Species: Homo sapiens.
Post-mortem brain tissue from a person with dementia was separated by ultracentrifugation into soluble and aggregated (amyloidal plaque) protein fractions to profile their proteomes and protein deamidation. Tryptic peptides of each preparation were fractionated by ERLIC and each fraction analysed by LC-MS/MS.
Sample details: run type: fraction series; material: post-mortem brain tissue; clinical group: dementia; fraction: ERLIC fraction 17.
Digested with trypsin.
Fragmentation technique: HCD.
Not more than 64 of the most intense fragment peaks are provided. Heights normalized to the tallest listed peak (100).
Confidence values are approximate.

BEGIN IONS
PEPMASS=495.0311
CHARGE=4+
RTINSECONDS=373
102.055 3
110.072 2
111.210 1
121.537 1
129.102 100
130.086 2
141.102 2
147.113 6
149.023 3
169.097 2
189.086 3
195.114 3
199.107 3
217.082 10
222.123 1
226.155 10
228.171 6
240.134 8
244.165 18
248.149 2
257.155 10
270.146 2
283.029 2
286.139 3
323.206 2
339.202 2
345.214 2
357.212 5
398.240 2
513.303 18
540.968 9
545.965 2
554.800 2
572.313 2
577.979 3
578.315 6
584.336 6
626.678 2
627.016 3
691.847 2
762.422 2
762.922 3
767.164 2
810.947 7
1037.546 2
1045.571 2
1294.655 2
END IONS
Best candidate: VKEPPKKAEEEKAPATPK [high]
Mods: none | Bond coverage: 9 of 17 | Species: Homo sapiens
Ion assignments: 129.102 [y1-H2O]; 513.303 [y5]; 244.165 [y2]; 226.155 [y2-H2O]; 257.155 [y5++]; 540.968 [y15+++]; 240.134 [internal-APA]; 810.947 [y15++]; 584.336 [y6]; 228.171 [b2]; 147.113 [y1]; 357.212 [b3]; 627.016 [y17+++ isotope]; 102.055 [imm(E)]; 762.922 [y14++ isotope]; 323.206 [internal-PPK]; 270.146 [internal-PAT]; 339.202 [b3-H2O]; 398.240 [y4-H2O]; 762.422 [y14++]; 626.678 [y17+++]; 130.086 [y1-NH3]; 345.214 [y3]; 248.149 [y5-H2O++]